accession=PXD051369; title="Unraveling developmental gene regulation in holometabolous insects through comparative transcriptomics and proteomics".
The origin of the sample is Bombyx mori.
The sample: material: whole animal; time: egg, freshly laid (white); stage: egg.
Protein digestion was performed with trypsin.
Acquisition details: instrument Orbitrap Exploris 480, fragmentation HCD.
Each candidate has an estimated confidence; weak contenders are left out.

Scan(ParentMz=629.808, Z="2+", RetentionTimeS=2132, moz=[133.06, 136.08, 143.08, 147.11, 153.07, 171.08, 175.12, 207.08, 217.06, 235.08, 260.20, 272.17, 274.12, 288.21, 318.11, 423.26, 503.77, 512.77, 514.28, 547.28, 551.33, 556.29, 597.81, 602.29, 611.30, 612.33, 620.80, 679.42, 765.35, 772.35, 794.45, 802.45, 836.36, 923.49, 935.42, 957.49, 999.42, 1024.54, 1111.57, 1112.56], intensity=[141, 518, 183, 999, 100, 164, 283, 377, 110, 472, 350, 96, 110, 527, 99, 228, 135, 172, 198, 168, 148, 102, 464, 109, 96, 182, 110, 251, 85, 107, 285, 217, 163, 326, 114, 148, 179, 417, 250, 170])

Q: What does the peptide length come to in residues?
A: Residue count: 10.

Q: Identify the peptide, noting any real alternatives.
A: M(+15.99)STEDKQYLK (0.99)

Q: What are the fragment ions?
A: y1 at 147.11, immonium Y at 136.08, b2 at 235.08, precursor-CH4SO++ at 597.81, y8 at 1024.54, a2 at 207.08, y2 at 260.20, y7 at 923.49, y6 at 794.45, y5 at 679.42, y9 at 1111.57, y3 at 423.26, b8 at 999.42, y8++ at 512.77, y9-H2O++ at 547.28, b2-CH4SO at 171.08, b7 at 836.36, y4 at 551.33, y8-H2O++ at 503.77, b8-CH4SO at 935.42, b2-H2O at 217.06, precursor-H2O++ at 620.80, b7-CH4SO at 772.35, y9++ at 556.29, b3-H2O at 318.11

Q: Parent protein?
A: Low molecular mass lipoprotein PBMHP-6 (P09334), residues 162 to 171 (other genes whose proteins hold it: 2).